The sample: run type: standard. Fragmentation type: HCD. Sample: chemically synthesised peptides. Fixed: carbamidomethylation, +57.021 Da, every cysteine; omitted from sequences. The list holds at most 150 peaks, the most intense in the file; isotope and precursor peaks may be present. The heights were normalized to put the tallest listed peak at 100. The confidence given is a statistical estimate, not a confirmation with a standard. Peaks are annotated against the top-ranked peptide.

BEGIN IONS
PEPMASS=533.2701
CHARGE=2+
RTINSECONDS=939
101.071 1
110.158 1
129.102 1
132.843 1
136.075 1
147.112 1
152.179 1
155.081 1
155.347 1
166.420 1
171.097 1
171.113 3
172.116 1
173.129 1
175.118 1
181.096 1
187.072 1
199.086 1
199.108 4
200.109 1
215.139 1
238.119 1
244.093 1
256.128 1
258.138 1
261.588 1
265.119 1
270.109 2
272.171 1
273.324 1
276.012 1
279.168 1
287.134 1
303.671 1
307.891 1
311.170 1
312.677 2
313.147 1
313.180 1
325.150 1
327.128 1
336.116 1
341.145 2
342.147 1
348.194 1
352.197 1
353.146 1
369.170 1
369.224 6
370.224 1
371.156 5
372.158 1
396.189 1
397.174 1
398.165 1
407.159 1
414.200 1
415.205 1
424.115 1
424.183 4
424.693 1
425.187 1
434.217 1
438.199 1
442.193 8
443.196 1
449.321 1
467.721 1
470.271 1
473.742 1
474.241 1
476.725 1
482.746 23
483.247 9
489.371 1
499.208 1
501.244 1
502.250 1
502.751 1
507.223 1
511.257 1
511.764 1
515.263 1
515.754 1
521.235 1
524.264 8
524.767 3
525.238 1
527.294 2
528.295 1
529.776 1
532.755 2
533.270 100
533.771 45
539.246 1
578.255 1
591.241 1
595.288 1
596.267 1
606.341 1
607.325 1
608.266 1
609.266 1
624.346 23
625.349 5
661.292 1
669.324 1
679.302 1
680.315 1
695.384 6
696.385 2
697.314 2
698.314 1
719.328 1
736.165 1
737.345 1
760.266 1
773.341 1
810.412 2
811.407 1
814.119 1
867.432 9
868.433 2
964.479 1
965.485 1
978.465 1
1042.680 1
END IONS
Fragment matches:
175.12,y1 +R
272.17,y2 +P
369.22,y3 +P
470.27,y4 +T
527.29,y5 +G
624.35,y6 +P
312.68,y6^2
695.38,y7 +A
348.19,y7^2
810.41,y8 +D
867.43,y9 +G
434.22,y9^2
964.48,y10 +P
482.75,y10^2
199.11,b2 +TP
256.13,b3 +G
371.16,b4 +D
442.19,b5 +A
539.25,b6 +P
596.27,b7 +G
697.31,b8 +T
352.20,y3-17
606.34,y6-18
607.33,y6-17
303.67,y6-18^2
473.74,y10-18^2
181.10,b2-18
238.12,b3-18
353.15,b4-18
424.18,b5-18
521.24,b6-18
578.26,b7-18
679.30,b8-18
171.11,a2
414.20,a5
669.32,a8
524.26,prec-18^2
533.27,prec^2
155.08,int(PG)
187.07,int(DA)
244.09,int(GDA)
270.11,int(PGD)
341.15,int(PGDA)
438.20,int(PGDAP)
172.12,a2 isotope
200.11,b2 isotope
313.18,y6^2 isotope
342.15,int(PGDA) isotope
370.22,y3 isotope
372.16,b4 isotope
415.21,a5 isotope
425.19,b5-18 isotope
443.20,b5 isotope
474.24,y10-18^2 isotope
483.25,y10^2 isotope
524.77,prec-18^2 isotope
528.30,y5 isotope
533.77,prec^2 isotope
625.35,y6 isotope
696.39,y7 isotope
698.31,b8 isotope
868.43,y9 isotope
965.49,y10 isotope
Proposed sequence: TPGDAPGTPPR (99%)
Formula: C45H72N14O16
Theoretical neutral mass: 1064.5251 Da
Bonds covered: 10 of 10
Order not shown by the fragments: none